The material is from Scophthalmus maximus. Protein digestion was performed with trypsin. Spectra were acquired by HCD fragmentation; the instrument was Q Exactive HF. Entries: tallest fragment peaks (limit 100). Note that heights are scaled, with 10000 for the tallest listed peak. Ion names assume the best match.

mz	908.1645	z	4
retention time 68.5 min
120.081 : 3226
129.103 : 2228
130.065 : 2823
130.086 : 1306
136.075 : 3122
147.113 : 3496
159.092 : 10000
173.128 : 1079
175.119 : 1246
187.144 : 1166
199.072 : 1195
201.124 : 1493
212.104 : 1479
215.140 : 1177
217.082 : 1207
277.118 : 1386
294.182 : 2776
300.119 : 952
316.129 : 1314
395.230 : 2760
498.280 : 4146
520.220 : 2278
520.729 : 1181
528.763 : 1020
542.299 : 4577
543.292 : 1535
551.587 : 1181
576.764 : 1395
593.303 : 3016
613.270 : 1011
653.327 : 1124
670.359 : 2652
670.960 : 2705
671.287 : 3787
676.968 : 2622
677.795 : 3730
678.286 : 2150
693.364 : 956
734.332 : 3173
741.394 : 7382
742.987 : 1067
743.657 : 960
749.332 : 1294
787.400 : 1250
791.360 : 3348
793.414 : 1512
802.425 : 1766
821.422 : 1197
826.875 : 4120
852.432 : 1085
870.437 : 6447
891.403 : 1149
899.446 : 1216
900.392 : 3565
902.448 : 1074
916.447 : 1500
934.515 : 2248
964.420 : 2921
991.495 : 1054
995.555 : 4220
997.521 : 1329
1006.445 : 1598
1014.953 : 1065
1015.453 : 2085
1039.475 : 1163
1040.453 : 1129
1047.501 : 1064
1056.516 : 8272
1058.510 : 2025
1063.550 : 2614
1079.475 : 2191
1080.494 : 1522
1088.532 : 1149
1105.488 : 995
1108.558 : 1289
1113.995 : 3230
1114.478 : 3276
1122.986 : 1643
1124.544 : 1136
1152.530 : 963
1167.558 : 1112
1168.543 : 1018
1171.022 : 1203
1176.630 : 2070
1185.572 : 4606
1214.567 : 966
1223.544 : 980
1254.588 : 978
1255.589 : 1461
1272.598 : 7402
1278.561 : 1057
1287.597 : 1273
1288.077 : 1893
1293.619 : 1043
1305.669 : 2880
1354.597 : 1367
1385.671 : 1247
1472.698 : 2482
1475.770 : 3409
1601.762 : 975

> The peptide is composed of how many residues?
31 residues in total.

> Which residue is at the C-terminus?
Lysine (K).

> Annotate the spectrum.
120.081 -> immonium F | 129.103 -> y1-18 | 130.086 -> y1-17 | 147.113 -> y1 | 159.092 -> immonium W | 173.128 -> internal LS-28 | 199.072 -> internal ES-18 | 201.124 -> internal LS | 217.082 -> internal ES | 294.182 -> y2 | 316.129 -> internal EW | 395.230 -> y3 | 520.220 -> b9^2 | 528.763 -> y8^2 | 542.299 -> y4 | 551.587 -> b15^3 | 576.764 -> b10^2 | 653.327 -> y5-17 | 670.359 -> y5 | 676.968 -> b18^3 | 677.795 -> b12^2 | 734.332 -> b13^2 | 741.394 -> y6 | 791.360 -> b14^2 | 826.875 -> b15^2 | 852.432 -> y7-18 | 870.437 -> y7 | 900.392 -> b16^2 | 964.420 -> b17^2 | 1006.445 -> b18-17^2 | 1014.953 -> b18^2 | 1015.453 -> b18^2 isotope | 1056.516 -> y8 | 1079.475 -> b19^2 | 1113.995 -> b20-18^2 | 1114.478 -> b20-17^2 | 1122.986 -> b20^2 | 1152.530 -> b10 | 1167.558 -> y9-18 | 1168.543 -> y9-17 | 1171.022 -> b21-17^2 | 1185.572 -> y9 | 1254.588 -> y10-18 | 1255.589 -> y10-18 isotope | 1272.598 -> y10 | 1278.561 -> b23-18^2 | 1287.597 -> y22-17^2 | 1354.597 -> b12 | 1385.671 -> y11 | 1472.698 -> y12 | 1601.762 -> y13

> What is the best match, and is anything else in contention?
DALKDEHDDLSDLNAM(ox)QTESLSEWEAQFTFK - secure, 99%